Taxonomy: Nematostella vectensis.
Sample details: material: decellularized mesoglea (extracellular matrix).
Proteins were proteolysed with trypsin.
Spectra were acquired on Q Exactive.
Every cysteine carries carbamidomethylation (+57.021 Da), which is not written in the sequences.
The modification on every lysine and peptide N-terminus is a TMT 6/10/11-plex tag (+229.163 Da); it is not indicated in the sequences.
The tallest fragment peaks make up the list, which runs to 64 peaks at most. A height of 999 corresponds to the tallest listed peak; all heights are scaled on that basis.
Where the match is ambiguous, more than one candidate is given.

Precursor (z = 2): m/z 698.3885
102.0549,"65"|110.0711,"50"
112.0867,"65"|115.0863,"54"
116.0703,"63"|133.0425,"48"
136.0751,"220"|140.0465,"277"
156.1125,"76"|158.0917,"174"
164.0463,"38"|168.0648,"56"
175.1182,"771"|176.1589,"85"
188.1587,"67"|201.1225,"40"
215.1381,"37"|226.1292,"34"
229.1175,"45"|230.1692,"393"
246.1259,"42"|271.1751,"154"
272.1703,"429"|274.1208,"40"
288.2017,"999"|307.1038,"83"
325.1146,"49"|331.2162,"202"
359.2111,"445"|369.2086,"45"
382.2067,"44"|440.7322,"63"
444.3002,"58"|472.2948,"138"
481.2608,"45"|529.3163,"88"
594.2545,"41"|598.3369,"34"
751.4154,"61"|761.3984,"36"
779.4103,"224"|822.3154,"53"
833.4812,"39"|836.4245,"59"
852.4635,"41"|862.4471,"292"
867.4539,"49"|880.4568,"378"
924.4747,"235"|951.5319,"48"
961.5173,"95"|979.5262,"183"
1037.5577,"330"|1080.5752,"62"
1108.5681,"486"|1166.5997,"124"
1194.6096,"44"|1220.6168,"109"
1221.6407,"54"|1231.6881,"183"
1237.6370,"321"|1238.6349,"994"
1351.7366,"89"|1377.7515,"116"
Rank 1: ELGSYTVEIR
Confidence in the match: 99%
Other candidates: none
Modified residues: only the fixed ones; Error: +1.2 ppm; Intensity explained: 62%; Cleavages seen: 8 of 9; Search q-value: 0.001; Protein match: K Homology domain-containing protein (NEMVEDRAFT_v1g211503, A7SFJ6); Residues: 623-632; Neutral mass: 1394.762 Da; Residues the ladder does not order: S4-Y5
Matched peaks: 175.12 is y(1); 288.20 is y(2); 867.45 is y(7); 924.47 is y(8); 1037.56 is y(9); 359.21 is b(1); 472.29 is b(2); 529.32 is b(3); 779.41 is b(5); 880.46 is b(6); 979.53 is b(7); 1108.57 is b(8); 1221.64 is b(9); 158.09 is y(1)-17; 271.18 is y(2)-17; 598.34 is b(4)-18; 761.40 is b(5)-18; 862.45 is b(6)-18; 961.52 is b(7)-18; 331.22 is a(1); 444.30 is a(2); 751.42 is a(5); 852.46 is a(6); 951.53 is a(7); 1080.58 is a(8); 201.12 is internal-TV; 229.12 is internal-VE; 102.05 is imm E; 112.09 is imm R-17; 136.08 is imm Y; 230.17 is intact tag